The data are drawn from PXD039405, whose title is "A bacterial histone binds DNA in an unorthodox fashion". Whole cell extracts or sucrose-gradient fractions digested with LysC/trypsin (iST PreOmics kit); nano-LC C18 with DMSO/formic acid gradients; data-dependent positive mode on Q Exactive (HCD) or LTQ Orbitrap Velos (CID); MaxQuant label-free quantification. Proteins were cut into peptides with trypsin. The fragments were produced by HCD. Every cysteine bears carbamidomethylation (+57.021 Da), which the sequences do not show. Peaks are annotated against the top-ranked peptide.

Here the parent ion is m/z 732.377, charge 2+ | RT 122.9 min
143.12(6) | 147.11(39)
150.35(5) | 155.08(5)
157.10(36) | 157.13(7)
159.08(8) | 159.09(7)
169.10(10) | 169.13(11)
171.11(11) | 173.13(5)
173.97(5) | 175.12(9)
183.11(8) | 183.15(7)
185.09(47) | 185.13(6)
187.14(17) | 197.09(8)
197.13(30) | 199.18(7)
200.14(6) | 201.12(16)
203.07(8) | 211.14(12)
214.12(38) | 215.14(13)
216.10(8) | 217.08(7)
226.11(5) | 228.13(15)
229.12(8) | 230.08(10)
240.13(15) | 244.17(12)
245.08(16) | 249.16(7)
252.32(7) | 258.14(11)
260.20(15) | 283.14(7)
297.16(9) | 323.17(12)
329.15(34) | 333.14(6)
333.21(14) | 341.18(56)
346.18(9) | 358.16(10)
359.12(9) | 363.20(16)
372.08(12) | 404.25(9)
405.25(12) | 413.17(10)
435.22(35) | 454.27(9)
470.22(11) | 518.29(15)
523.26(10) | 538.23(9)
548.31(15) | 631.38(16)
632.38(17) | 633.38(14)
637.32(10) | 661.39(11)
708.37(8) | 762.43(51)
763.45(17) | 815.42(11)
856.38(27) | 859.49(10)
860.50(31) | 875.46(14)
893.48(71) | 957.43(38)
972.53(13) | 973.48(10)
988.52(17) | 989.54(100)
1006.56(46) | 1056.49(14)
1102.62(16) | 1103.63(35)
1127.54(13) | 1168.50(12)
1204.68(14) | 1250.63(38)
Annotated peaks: y1 (147.11); b2-NH3 (197.09); b2 (214.12); b3 (329.15); int LMT (346.18); int DEL (358.16); int NDE (359.12); y4 (435.22); y5 (548.31); y6 (661.39); y7 (762.43); y8-H2O (875.46); y8 (893.48); y9-NH3 (989.54); y9 (1006.56); y11 (1250.63)
Call: VNDELMTLLNSSK
Match confidence: very strong, 99%
Elemental formula: C61H106N16O23S; Theoretical neutral mass: 1462.7337 Da; Explained intensity: 35%; Backbone bonds with an ion: 9 of 12; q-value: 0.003; From protein: Iron-containing redox enzyme family protein (Bd2464, Q6MKD5); Location: 7-19; Species: Bdellovibrio bacteriovorus; Termini: one end was not made by the enzyme; Stretches of unproven order: V1-N2, N10-S12